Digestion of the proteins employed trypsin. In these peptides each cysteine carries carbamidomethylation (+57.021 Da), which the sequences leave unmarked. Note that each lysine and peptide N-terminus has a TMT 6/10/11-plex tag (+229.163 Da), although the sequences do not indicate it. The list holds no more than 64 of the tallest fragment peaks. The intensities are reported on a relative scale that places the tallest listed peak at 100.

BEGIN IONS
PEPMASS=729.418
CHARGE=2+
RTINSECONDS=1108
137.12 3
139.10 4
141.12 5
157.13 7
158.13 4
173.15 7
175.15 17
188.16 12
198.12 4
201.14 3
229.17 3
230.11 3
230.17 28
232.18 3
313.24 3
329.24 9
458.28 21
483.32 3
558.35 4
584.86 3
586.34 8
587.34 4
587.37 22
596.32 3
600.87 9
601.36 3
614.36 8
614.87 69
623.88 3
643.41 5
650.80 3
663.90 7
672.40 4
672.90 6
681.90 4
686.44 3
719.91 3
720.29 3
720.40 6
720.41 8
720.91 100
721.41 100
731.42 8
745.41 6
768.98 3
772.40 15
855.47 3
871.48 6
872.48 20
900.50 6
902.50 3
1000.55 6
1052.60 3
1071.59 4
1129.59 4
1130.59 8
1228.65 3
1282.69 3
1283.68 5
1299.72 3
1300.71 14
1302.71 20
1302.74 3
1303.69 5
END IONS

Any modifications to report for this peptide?
No, none.

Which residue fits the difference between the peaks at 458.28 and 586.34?
The gap is 128.06, which matches glutamine (Q), residue mass 128.06.

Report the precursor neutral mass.
(m/z − 1.00728) × 2 = 1456.821 Da.

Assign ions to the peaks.
m/z 230.11: y2
m/z 230.17: intact tag
m/z 329.24: b1
m/z 458.28: b2
m/z 558.35: a3
m/z 586.34: b3
m/z 587.37: y3
m/z 614.87: b7^2
m/z 686.44: y4
m/z 720.41: prec-H2O^2
m/z 720.91: prec-NH3^2
m/z 721.41: prec-NH3^2 M+1
m/z 772.40: b5
m/z 855.47: y6-NH3
m/z 871.48: b6
m/z 1000.55: y7
m/z 1129.59: y8

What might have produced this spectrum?
VEQGEVKPN (near certain)

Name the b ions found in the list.
b1, b2, b3, b5, b6 and b7.

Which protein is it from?
Tr-type G domain-containing protein (HaLaN_05543, A0A699Z480, Haematococcus lacustris), residues 367 to 375 (not unique: other genes encoding it, 3).